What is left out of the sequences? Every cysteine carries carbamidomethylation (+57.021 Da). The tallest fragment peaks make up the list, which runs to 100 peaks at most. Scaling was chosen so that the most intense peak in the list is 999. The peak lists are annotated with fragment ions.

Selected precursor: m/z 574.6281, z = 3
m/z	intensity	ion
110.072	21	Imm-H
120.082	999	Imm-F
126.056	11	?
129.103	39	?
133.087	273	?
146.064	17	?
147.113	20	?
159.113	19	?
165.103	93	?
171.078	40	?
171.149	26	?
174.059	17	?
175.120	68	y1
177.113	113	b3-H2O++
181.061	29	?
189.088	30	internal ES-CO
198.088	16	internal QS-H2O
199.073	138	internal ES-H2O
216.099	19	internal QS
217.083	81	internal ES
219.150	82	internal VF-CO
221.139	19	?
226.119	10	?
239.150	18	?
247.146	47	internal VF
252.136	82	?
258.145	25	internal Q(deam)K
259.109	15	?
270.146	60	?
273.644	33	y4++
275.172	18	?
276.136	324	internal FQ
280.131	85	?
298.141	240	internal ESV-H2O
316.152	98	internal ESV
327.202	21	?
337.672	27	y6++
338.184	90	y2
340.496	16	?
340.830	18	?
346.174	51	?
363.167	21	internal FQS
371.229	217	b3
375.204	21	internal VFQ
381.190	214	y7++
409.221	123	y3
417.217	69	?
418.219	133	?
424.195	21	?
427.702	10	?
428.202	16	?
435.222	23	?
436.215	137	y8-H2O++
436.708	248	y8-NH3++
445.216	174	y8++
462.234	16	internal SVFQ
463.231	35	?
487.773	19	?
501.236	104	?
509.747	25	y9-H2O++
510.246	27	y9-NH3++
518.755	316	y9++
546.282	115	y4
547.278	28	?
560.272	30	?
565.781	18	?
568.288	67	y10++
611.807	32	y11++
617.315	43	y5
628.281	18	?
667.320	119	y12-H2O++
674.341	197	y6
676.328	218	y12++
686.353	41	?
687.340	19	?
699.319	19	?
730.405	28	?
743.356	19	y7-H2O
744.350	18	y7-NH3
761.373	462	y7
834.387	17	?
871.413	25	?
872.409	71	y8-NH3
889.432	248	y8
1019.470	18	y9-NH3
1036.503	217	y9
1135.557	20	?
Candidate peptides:
1) LQ(deam)KESVFQSGAHAYR | confident
Modifications: deamidation on Q2
Elemental formula: C76H116N22O24
Bond coverage: 12 of 14
Source protein: Sialidase-2 (NEU2, Q9Y3R4)
Protein positions: 7-21
Species: Homo sapiens
Observed mass: 1720.862 Da
Residues whose order the peaks leave open: L1-K3

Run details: Source species: Homo sapiens. The experiment used HCD for fragmentation.